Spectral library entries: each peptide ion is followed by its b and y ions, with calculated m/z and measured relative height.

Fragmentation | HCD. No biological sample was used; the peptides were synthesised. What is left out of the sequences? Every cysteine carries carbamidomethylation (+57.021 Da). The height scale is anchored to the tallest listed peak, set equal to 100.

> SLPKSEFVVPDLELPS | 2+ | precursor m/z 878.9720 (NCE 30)
x=201.12, intensity=2, assignment=b2; x=203.10, intensity=100, assignment=y2; x=298.18, intensity=4, assignment=b3; x=316.19, intensity=10, assignment=y3; x=494.28, intensity=1, assignment=b9++;
x=642.35, intensity=2, assignment=b6; x=770.39, intensity=5, assignment=y7; x=789.41, intensity=5, assignment=b7; x=888.48, intensity=8, assignment=b8; x=987.55, intensity=28, assignment=b9;
x=1199.63, intensity=3, assignment=b11; x=1312.71, intensity=1, assignment=b12; x=1441.76, intensity=4, assignment=b13; x=1554.84, intensity=4, assignment=b14; x=1556.82, intensity=2, assignment=y14

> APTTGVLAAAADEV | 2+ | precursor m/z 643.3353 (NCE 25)
x=118.09, intensity=44, assignment=y1; x=247.13, intensity=28, assignment=y2; x=362.16, intensity=22, assignment=y3; x=504.23, intensity=26, assignment=y5; x=527.28, intensity=41, assignment=b6;
x=575.27, intensity=21, assignment=y6; x=640.37, intensity=50, assignment=b7; x=711.40, intensity=84, assignment=b8; x=759.39, intensity=21, assignment=y8; x=782.44, intensity=97, assignment=b9;
x=853.48, intensity=100, assignment=b10; x=924.51, intensity=38, assignment=b11; x=1039.54, intensity=100, assignment=b12; x=1168.58, intensity=52, assignment=b13

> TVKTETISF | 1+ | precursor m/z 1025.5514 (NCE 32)
x=201.12, intensity=20, assignment=b2; x=329.22, intensity=39, assignment=b3; x=430.27, intensity=66, assignment=b4; x=559.31, intensity=59, assignment=b5; x=660.36, intensity=100, assignment=b6;
x=773.44, intensity=71, assignment=b7; x=825.44, intensity=58, assignment=y7; x=860.47, intensity=27, assignment=b8

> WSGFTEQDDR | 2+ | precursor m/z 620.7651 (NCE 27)
x=175.12, intensity=11, assignment=y1; x=274.12, intensity=34, assignment=b2; x=290.15, intensity=22, assignment=y2; x=331.14, intensity=8, assignment=b3; x=382.16, intensity=3, assignment=y6++;
x=405.17, intensity=14, assignment=y3; x=455.70, intensity=1, assignment=y7++; x=478.21, intensity=4, assignment=b4; x=527.73, intensity=2, assignment=y9++; x=533.23, intensity=29, assignment=y4;
x=579.26, intensity=2, assignment=b5; x=662.27, intensity=33, assignment=y5; x=763.32, intensity=59, assignment=y6; x=910.39, intensity=21, assignment=y7; x=951.38, intensity=3, assignment=b8;
x=967.41, intensity=100, assignment=y8; x=1054.44, intensity=64, assignment=y9

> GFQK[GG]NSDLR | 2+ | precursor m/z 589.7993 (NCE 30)
x=175.12, intensity=20, assignment=y1; x=205.10, intensity=19, assignment=b2; x=288.20, intensity=100, assignment=y2; x=333.16, intensity=13, assignment=b3; x=403.23, intensity=8, assignment=y3;
x=423.73, intensity=3, assignment=y6++; x=487.75, intensity=23, assignment=y7++; x=490.26, intensity=22, assignment=y4; x=561.29, intensity=26, assignment=y8++; x=575.29, intensity=12, assignment=b4;
x=604.30, intensity=74, assignment=y5; x=846.44, intensity=75, assignment=y6; x=891.40, intensity=7, assignment=b7; x=974.50, intensity=32, assignment=y7